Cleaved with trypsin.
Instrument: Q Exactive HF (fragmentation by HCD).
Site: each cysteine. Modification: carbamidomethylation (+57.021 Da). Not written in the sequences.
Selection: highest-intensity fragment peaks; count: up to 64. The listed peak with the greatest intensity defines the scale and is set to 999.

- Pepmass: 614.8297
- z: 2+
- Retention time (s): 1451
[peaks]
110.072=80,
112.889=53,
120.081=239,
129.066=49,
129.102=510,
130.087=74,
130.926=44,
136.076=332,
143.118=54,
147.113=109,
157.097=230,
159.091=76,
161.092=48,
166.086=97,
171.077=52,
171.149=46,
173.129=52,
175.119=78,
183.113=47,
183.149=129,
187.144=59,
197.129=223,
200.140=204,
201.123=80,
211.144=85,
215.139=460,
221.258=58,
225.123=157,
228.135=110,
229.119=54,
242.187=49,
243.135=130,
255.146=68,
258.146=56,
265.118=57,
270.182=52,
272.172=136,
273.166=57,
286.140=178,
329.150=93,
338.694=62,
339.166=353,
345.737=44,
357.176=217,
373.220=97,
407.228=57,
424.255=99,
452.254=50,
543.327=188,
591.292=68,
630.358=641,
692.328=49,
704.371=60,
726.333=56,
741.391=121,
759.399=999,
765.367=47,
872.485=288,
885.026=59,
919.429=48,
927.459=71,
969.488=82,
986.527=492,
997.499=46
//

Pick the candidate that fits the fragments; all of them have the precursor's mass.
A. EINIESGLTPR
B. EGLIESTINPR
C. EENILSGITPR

A, peptide EINIESGLTPR.

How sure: very strong, 99%
Annotated peaks:
  759.399 y7
  630.358 y6
  986.527 y9
  215.139 a2
  339.166 b3-H2O
  872.485 y8
  357.176 b3
  200.140 internal IN-CO
  543.327 y5
  225.123 b2-H2O
  272.172 y2
  243.135 b2
  741.391 y7-H2O
  228.135 internal IN
  373.220 y3
  175.119 y1
  255.146 y2-NH3
  258.146 internal SGL
  726.333 b7-NH3
  452.254 b4-H2O